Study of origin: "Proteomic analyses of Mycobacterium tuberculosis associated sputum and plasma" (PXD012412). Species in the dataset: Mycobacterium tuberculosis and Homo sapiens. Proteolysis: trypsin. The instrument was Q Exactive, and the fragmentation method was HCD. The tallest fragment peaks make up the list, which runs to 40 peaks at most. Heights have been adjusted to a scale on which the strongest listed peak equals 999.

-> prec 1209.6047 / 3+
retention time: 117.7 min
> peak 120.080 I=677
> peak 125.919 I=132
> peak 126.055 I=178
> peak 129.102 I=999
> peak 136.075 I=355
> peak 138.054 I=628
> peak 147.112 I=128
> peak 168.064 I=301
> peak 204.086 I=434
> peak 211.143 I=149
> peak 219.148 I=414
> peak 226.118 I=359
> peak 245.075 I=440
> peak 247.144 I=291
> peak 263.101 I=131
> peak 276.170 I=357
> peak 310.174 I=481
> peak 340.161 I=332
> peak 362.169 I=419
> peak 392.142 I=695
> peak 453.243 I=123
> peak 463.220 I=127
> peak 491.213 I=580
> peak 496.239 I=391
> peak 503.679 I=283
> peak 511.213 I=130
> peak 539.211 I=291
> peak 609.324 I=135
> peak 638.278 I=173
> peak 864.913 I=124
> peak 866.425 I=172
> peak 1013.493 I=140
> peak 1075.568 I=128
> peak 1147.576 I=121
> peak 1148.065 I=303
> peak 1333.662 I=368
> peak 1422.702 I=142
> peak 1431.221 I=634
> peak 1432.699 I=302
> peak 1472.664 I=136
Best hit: VFDEFKPLVEEPQNLIKQNCELFEQLGEYK
Match confidence: very strong
Mods: none | Monoisotopic mass: 3625.8014 Da | Mass error: -2.5 ppm | Bond coverage: 15 of 29 | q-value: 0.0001 | From protein: Albumin (ALB, P02768) | Residues: 397-426 | Taxon: Homo sapiens | Observed mass: 3625.792 Da | Order taken from the database: V1-F2, P7-V9, P12-I16, K17-Q18, N19-L22, E24-Q25, G27-E28
What each peak is:
120.080: immonium F
129.102: y1-H2O
136.075: immonium Y
147.112: y1
211.143: int PL
219.148: a2
226.118: int PQ
245.075: int DE
247.144: b2
263.101: int FD
276.170: int FK
310.174: y2
340.161: int PQN
362.169: b3
392.142: int FDE
453.243: int PQNL
463.220: a4
491.213: b4
496.239: y4
539.211: int FDEF
609.324: y5
638.278: b5
864.913: y14++
866.425: y7
1013.493: y8
1075.568: b9
1147.576: y19++
1333.662: b11
1422.702: y24-NH3++
1431.221: y24++
1472.664: y12